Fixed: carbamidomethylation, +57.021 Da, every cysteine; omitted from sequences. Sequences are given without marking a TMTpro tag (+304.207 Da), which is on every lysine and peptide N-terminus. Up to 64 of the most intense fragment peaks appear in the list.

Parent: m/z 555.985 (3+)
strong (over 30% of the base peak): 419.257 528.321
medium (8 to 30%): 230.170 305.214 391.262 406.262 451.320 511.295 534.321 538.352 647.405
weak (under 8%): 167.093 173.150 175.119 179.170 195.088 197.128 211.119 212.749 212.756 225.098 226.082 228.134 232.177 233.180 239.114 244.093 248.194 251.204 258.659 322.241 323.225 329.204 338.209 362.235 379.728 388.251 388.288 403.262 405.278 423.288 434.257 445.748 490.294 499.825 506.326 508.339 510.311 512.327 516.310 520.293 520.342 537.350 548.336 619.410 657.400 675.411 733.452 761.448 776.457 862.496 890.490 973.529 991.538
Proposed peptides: {"TQLNETHSK": "high"}
Modifications: only the fixed ones
Chemical formula: C59[13C]14H122N16[15N]4O23
Calculated mass: 1664.9343 Da
Bonds covered: 8 of 8
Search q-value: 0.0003
Observed mass: 1664.933 Da
Explained peaks: intact tag 305.21 | y3-H2O²⁺ 329.20 | y3²⁺ 338.21 | y4-H2O²⁺ 379.73 | b1 406.26 | y1 451.32 | a2 506.33 | b2-H2O 516.31 | y2-H2O 520.34 | b2 534.32 | y2 538.35 | a3 619.41 | b3 647.41 | y3-H2O 657.40 | y3 675.41 | a4 733.45 | b4 761.45 | y4 776.46 | a5 862.50 | b5 890.49 | b6-H2O 973.53 | b6 991.54

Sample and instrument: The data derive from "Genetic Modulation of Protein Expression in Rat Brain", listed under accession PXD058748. organism=Rattus norvegicus. Sample conditions: material: whole brain. Cleaved with trypsin. Fragmentation: HCD; instrument: Orbitrap Fusion.